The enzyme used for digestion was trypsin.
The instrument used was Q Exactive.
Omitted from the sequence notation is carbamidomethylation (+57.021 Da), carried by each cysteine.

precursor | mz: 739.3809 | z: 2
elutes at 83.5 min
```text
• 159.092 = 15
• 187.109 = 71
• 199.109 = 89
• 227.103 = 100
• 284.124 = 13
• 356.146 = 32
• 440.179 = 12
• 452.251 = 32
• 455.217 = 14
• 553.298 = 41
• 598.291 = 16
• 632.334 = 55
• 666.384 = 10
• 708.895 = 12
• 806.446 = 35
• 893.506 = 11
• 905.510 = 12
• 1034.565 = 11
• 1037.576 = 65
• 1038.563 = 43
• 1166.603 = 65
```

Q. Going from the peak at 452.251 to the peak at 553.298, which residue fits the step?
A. Gap: 101.047 | Match: threonine (T) | Residue mass: 101.048

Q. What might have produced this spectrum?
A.
#1 DVPEGSNILTTGFK [99%]

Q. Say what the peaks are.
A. y4 (452.251), y5 (553.298), y6 (666.384), y8 (893.506), y10 (1037.576), y11 (1166.603), y12++ (632.334), a2 (187.109), PE-CO internal (199.109), PE internal (227.103), PEG internal (284.124)

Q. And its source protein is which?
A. Major facilitator superfamily (MFS) profile domain-containing protein (THAPSDRAFT_23782, B8C718, Thalassiosira pseudonana), residues 278 to 291.

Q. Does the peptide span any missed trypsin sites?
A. Zero.

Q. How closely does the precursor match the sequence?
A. The error is +0.8 ppm relative to the theoretical m/z of 739.3803.